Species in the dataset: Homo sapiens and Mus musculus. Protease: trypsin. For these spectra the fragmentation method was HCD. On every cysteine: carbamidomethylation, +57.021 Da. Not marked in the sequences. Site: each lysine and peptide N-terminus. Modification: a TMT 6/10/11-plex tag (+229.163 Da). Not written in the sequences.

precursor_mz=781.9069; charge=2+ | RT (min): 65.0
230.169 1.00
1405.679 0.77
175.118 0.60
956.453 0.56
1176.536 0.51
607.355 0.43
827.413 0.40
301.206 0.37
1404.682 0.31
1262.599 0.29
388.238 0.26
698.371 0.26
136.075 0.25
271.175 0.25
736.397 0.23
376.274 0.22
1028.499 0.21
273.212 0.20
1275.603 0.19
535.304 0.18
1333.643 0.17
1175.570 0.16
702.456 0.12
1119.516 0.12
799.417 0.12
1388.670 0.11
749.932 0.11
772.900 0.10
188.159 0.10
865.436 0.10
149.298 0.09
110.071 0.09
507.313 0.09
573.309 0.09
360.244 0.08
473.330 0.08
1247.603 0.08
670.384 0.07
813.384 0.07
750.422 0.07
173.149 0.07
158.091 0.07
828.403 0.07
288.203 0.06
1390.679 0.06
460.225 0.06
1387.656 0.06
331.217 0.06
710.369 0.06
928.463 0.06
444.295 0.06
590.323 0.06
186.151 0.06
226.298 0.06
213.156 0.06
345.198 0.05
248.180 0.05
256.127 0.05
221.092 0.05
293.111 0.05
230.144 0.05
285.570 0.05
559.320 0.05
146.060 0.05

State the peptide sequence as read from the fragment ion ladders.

The precursor has m/z 781.9069 and charge 2+, which gives a neutral mass of 1561.799 Da.

y series, read from the C-terminus, starting from water plus a proton (19.018):
y1 175.118: +156.100 = R
y2 288.203: +113.085 = L/I
y? 444.295: +156.092 = a gap (could be R, or G + V, in either order)
y? 607.355: +163.060 = Y
y? 736.397: +129.042 = E
y? 865.436: +129.039 = E
y? 1028.499: +163.063 = Y
y? 1175.570: +147.071 = F
y? 1262.599: +87.029 = S
How far from the last y ion to MH+? 300.21 = A with the terminal +229.16

b series | from N-terminus | start H+ (1.007):
b1 301.206: +300.199 = A with the terminal +229.16
b2 388.238: +87.032 = S
b3 535.304: +147.066 = F
b4 698.371: +163.067 = Y
b5 827.413: +129.042 = E
b6 956.453: +129.040 = E
b7 1119.516: +163.063 = Y
b8 1176.536: +57.020 = G
b9 1275.603: +99.067 = V
From the final b ion to the whole peptide (MH+ minus water): 269.19 = a gap (could be L/I + R, in either order)

The match is the peptide ASFYEEYGVIR. Its calculated mass is 1561.798 Da. The steps do not tell L from I, so the letters chosen there are not shown by the ladders.

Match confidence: high, 99%
Identified fragments:
136.075: Imm-Y
158.091: y1-17
175.118: y1
221.092: YG internal
230.169: cleaved tag
271.175: y2-17
273.212: a1
288.203: y2
293.111: YE internal
301.206: b1
360.244: a2
388.238: b2
444.295: y4
507.313: a3
535.304: b3
590.323: y5-17
607.355: y5
698.371: b4
736.397: y6
772.900: precursor-18(2+)
799.417: a5
827.413: b5
865.436: y7
928.463: a6
956.453: b6
1028.499: y8
1119.516: b7
1175.570: y9
1176.536: b8
1247.603: a9
1262.599: y10
1275.603: b9